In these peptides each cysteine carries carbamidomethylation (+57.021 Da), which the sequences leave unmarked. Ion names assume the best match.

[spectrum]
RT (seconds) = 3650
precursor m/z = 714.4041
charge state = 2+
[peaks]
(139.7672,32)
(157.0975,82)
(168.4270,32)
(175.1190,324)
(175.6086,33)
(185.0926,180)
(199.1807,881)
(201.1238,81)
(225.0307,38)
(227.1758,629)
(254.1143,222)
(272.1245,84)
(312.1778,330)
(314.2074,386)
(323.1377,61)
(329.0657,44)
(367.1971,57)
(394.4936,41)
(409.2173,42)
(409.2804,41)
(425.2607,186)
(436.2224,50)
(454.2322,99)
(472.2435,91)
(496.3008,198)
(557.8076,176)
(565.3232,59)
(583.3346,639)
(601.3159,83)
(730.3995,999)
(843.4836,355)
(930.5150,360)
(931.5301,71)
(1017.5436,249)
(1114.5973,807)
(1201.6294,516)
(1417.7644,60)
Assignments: 175.1190 [y1 +R]; 312.1778 [y2 +H]; 425.2607 [y3 +L]; 496.3008 [y4 +A]; 583.3346 [y5 +S]; 730.3995 [y6 +F]; 843.4836 [y7 +L]; 930.5150 [y8 +S]; 1017.5436 [y9 +S]; 1114.5973 [y10 +P]; 557.8076 [y10(2+)]; 1201.6294 [y11 +S]; 601.3159 [y11(2+)]; 227.1758 [b2 +LL]; 314.2074 [b3 +S]; 565.3232 [y5-18]; 199.1807 [a2]; 157.0975 [int SP-28]; 185.0926 [int SP]; 201.1238 [int LS]; 254.1143 [int SPS-18]; 272.1245 [int SPS]; 409.2173 [int SALH]
Shortlist:
1) LLSPSSLFSALHR, 99%
Chemical formula: C65H106N18O18; Calculated mass: 1426.7932 Da; Bond coverage: 11 of 12

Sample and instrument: organism=Homo sapiens. The spectra were recorded with HCD fragmentation.